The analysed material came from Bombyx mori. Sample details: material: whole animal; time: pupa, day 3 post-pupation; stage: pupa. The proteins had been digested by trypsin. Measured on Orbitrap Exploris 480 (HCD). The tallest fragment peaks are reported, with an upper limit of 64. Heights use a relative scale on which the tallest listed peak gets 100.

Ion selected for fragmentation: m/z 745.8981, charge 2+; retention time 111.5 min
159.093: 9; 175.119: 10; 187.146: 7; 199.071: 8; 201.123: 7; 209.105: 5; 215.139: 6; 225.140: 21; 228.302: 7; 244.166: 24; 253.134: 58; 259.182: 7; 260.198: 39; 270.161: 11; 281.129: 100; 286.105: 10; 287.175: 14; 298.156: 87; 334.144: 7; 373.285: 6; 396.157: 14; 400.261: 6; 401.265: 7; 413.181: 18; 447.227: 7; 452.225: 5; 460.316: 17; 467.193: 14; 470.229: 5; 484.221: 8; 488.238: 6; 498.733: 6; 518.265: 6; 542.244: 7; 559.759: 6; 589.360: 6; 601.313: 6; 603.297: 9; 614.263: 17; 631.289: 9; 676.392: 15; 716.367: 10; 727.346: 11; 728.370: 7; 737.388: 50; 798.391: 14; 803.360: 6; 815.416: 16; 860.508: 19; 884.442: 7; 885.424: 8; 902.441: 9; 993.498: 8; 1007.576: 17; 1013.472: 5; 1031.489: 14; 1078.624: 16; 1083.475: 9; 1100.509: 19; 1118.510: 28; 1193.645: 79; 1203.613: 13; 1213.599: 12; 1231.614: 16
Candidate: no reliable match